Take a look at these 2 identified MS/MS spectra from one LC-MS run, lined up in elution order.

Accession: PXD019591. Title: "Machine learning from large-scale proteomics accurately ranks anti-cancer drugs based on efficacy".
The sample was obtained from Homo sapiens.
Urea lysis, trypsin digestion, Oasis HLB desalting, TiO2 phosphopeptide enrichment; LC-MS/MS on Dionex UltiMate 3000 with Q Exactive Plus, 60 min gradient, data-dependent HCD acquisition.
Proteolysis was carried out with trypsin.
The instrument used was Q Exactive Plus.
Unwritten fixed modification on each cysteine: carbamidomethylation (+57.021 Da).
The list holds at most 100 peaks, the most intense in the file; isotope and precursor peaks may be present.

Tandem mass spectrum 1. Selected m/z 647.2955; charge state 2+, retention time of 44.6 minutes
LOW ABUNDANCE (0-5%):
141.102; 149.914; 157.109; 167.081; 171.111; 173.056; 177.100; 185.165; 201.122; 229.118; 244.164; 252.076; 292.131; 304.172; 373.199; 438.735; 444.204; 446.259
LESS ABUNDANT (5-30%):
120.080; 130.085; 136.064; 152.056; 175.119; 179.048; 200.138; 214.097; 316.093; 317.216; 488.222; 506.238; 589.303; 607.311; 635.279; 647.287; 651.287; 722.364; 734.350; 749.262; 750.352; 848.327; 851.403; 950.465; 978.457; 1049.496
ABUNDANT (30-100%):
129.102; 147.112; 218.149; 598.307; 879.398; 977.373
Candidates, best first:
- RFS(ph)DYVEVAK: 99%
Error: -2.9 ppm; Share of listed intensity explained: 69%; Source protein: Phosphatase and actin regulator 3 (PHACTR3, Q96KR7); Protein positions: 500-509; Peptide ends: one end was not made by the enzyme
Matched peaks: 120.080 [Imm-F] | 129.102 [y1-H2O] | 130.085 [y1-NH3] | 147.112 [y1] | 171.111 [internal VA] | 200.138 [y2-H2O] | 201.122 [y2-NH3] | 218.149 [y2] | 229.118 [internal VE] | 304.172 [b2] | 317.216 [y3] | 373.199 [b3-H3PO4] | 446.259 [y4] | 488.222 [b4-H3PO4] | 598.307 [parent-H3PO4 2+] | 651.287 [b5-H3PO4] | 749.262 [b5] | 750.352 [b6-H3PO4] | 848.327 [b6] | 879.398 [b7-H3PO4] | 977.373 [b7] | 978.457 [b8-H3PO4] | 1049.496 [b9-H3PO4]

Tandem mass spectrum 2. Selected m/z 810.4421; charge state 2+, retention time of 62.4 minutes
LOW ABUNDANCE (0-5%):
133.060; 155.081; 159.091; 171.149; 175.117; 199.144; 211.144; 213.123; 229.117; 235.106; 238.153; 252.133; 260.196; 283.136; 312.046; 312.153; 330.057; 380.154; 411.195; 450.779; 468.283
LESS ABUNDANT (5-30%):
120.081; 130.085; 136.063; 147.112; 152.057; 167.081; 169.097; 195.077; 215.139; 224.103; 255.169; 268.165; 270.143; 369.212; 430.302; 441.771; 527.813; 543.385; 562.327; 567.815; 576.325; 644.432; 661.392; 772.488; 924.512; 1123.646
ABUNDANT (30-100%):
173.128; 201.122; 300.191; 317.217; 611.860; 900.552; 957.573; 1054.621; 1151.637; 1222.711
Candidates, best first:
- SLVVS(ph)PGQQTLLGLK: 99%
Error: +0.1 ppm; Share of listed intensity explained: 73%; Source protein: Transmembrane protein 209 (TMEM209, Q96SK2); Protein positions: 94-108; Peptide ends: one end was not made by the enzyme
Matched peaks: 130.085 [y1-NH3] | 147.112 [y1] | 155.081 [internal PG] | 171.149 [internal VV-CO] | 173.128 [a2] | 199.144 [internal VV] | 201.122 [b2] | 215.139 [internal TL] | 260.196 [y2] | 300.191 [b3] | 317.217 [y3] | 411.195 [internal PGQQ] | 430.302 [y4] | 441.771 [y8-H2O 2+] | 450.779 [y8 2+] | 468.283 [b5-H3PO4] | 527.813 [y10 2+] | 543.385 [y5] | 562.327 [y11-H3PO4 2+] | 611.860 [y12-H3PO4 2+] | 644.432 [y6] | 661.392 [y13-H3PO4 2+] | 772.488 [y7] | 900.552 [y8] | 957.573 [y9] | 1054.621 [y10] | 1123.646 [y11-H3PO4] | 1222.711 [y12-H3PO4]